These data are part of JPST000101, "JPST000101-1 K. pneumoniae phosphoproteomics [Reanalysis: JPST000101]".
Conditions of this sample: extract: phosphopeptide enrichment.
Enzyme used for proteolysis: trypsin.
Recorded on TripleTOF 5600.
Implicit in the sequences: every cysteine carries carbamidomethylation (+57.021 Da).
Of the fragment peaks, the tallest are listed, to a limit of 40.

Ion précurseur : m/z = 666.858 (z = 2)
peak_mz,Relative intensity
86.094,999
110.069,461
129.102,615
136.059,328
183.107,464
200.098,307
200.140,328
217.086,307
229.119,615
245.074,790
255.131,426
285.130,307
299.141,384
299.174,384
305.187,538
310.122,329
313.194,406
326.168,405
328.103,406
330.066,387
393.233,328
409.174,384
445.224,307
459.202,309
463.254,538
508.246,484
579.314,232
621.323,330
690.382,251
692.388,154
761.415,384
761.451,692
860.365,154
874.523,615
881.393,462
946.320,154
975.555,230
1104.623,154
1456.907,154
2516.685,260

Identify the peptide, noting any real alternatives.
#1 IDETIAQVTGSAK (confidence 99%)

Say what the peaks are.
| m/z | ion |
|---|---|
| 86.094 | imm(L/I) |
| 129.102 | y1-18 |
| 200.140 | y2-18 |
| 229.119 | b2 |
| 299.174 | int AQV |
| 305.187 | y3 |
| 459.202 | b4 |
| 463.254 | y5 |
| 690.382 | y7 |
| 761.415 | y8 |
| 975.555 | y10 |